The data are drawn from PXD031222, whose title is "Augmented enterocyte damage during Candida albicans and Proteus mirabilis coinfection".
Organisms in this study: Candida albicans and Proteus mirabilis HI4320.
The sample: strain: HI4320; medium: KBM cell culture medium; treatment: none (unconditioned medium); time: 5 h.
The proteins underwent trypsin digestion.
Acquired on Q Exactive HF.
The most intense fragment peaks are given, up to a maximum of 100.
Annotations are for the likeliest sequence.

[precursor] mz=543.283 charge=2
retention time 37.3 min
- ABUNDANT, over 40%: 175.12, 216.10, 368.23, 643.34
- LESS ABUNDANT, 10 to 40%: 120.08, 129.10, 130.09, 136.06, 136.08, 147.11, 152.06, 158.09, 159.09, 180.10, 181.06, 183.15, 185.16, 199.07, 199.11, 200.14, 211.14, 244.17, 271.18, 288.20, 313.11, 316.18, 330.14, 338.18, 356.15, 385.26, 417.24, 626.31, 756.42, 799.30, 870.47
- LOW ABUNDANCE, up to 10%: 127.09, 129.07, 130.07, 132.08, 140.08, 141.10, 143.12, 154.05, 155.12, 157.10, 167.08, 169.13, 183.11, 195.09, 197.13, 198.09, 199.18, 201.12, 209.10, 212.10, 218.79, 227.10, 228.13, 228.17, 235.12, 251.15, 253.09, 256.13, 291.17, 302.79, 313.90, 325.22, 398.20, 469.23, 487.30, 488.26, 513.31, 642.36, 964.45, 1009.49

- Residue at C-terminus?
  R = arginine.

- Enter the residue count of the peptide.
  9 residues in total.

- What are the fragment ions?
  175.12 -> y1 +R, 288.20 -> y2 +L, 417.24 -> y3 +E, 643.34 -> y5 +PE, 756.42 -> y6 +I, 870.47 -> y7 +N, 216.10 -> b2 +SQ, 330.14 -> b3 +N, 158.09 -> y1-NH3, 271.18 -> y2-NH3, 626.31 -> y5-NH3, 198.09 -> b2-H2O, 199.07 -> b2-NH3, 313.11 -> b3-NH3, 183.15 -> int. IP-CO, 199.11 -> int. PE-CO, 200.14 -> int. NI-CO, 211.14 -> int. IP, 227.10 -> int. PE, 228.13 -> int. NI, 356.15 -> int. PEE, 469.23 -> int. IPEE

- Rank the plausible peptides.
  1. SQNIPEELR | 99%

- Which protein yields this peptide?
  Meso-diaminopimelate D-dehydrogenase (PMI0150, B4EU88, Proteus mirabilis), residues 39 to 47.

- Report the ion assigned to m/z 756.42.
  mz=756.42; ion=y6; description=the last 6 residues (IPEELR), charge 1+